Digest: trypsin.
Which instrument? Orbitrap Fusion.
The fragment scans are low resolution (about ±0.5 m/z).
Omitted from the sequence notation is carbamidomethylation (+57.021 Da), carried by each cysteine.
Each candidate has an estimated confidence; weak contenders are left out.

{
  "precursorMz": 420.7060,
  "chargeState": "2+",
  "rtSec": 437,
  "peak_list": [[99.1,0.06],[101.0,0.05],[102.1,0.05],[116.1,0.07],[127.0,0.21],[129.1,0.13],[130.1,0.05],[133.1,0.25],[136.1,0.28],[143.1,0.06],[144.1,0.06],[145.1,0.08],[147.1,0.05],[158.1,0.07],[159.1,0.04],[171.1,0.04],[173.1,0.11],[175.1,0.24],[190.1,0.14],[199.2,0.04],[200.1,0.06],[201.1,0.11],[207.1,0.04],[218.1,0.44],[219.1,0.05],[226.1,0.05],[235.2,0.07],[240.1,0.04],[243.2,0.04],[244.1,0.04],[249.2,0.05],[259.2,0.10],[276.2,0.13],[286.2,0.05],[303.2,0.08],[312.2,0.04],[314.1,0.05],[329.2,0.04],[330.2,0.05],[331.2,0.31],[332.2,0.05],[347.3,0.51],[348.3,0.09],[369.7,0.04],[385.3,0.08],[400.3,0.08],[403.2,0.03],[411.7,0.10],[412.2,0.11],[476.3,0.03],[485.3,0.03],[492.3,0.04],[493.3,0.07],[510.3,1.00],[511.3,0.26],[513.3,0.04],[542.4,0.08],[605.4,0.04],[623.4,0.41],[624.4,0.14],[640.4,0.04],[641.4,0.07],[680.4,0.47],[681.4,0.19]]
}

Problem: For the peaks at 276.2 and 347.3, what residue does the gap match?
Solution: The observed gap, 71.1, agrees with the residue mass of alanine (A), 71.0.

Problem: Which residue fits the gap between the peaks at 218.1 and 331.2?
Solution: gap=113.1; residue=leucine or isoleucine (L/I); residue mass=113.1

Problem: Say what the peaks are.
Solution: 175.1 -> y1+, 276.2 -> y2+, 347.3 -> y3+, 510.3 -> y4+, 623.4 -> y5+, 680.4 -> y6+, 218.1 -> b2+, 331.2 -> b3+, 158.1 -> y1-NH3+, 259.2 -> y2-NH3+, 329.2 -> y3-H2O+, 330.2 -> y3-NH3+, 492.3 -> y4-H2O+, 493.3 -> y4-NH3+, 605.4 -> y5-H2O+, 200.1 -> b2-H2O+, 201.1 -> b2-NH3+, 476.3 -> b4-H2O+, 133.1 -> a1+, 190.1 -> a2+, 303.2 -> a3+, 411.7 -> prec-H2O++, 136.1 -> immonium Y, 511.3 -> y4+ isotope, 624.4 -> y5+ isotope, 681.4 -> y6+ isotope

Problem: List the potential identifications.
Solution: CGLYATR (prob. 0.99)

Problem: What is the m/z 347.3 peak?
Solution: The peak at m/z 347.3 belongs to y3+, i.e. the last 3 residues (ATR), charge 1+.

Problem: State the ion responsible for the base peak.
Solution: m/z 510.3 represents y4+, namely the last 4 residues (YATR), charge 1+.

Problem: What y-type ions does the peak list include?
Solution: y1, y2, y3, y4, y5 and y6.

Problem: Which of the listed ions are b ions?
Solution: b2 and b3.